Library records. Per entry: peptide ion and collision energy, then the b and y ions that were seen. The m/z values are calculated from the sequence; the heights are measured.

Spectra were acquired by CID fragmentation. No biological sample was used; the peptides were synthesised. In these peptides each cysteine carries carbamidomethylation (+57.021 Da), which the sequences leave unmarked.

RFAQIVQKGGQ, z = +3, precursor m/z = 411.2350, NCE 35
BEGIN PEAKS
147.08	50 <y1>
252.14	60 <b4 2+>
259.14	60 <y5 2+>
261.12	60 <y3>
308.67	509 <y6 2+>
358.22	779 <b6 2+>
365.22	90 <y7 2+>
375.21	20 <b3>
389.21	110 <y4>
422.25	50 <b7 2+>
486.29	60 <b8 2+>
503.27	280 <b4>
514.80	20 <b9 2+>
517.27	999 <y5>
543.31	100 <b10 2+>
616.34	769 <y6>
715.42	40 <b6>
729.43	30 <y7>
843.48	10 <b7>
END PEAKS

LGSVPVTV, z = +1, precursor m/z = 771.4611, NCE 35
BEGIN PEAKS
219.13	20 <y2>
357.21	10 <b4>
415.26	999 <y4>
454.27	20 <b5>
514.32	20 <y5>
553.33	90 <b6>
601.36	10 <y6>
654.38	90 <b7>
END PEAKS

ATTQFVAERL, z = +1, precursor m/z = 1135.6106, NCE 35
BEGIN PEAKS
488.28	53 <y4>
549.27	105 <b5>
648.34	105 <b6>
719.37	53 <b7>
734.42	158 <y6>
848.41	105 <b8>
862.48	158 <y7>
963.53	105 <y8>
1004.52	999 <b9>
END PEAKS